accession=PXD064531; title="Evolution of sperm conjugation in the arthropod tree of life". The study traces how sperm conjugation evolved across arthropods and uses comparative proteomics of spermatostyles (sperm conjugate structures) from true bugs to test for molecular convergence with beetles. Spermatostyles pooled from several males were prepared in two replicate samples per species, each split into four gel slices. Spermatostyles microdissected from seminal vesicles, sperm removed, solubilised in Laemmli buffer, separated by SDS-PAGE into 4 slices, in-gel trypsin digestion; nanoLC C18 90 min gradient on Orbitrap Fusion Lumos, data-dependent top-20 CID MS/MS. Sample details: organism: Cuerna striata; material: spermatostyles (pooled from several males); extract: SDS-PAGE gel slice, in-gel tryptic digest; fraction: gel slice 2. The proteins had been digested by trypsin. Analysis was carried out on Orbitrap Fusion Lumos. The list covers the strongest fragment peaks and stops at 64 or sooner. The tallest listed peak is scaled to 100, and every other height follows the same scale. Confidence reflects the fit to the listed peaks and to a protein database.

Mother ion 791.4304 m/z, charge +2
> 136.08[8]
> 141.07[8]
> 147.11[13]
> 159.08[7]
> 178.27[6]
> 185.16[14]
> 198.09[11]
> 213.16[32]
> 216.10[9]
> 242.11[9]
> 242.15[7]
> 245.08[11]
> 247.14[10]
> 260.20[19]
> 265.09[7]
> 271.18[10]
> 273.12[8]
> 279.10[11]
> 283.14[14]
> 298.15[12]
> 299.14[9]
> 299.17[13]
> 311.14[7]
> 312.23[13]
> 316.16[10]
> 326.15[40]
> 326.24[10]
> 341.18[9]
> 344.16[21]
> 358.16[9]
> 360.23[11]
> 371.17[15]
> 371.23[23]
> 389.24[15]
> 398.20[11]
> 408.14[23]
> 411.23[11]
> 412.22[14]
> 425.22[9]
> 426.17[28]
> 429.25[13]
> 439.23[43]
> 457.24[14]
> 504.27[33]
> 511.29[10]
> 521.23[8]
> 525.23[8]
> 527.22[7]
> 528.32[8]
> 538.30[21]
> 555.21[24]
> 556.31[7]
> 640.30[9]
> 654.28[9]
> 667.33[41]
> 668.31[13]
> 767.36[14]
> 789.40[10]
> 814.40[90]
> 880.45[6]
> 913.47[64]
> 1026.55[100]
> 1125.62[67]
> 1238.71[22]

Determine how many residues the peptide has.
Length: 15 residues.

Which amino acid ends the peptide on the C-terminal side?
Lysine [K].

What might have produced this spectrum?
GTGGAFVLVLYDELK
P(correct): 99%

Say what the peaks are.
{"136.08": "Y immonium", "141.07": "b2-H2O", "147.11": "y1", "159.08": "b2", "198.09": "b3-H2O", "216.10": "b3", "260.20": "y2", "273.12": "b4", "312.23": "internal-VLV", "316.16": "a5", "326.15": "b5-H2O", "326.24": "internal-LVL", "344.16": "b5", "358.16": "internal-DEL", "360.23": "internal-FVL", "371.23": "y3-H2O", "389.24": "y3", "408.14": "internal-YDE", "504.27": "y4", "521.23": "internal-LYDE", "667.33": "y5", "1238.71": "y10"}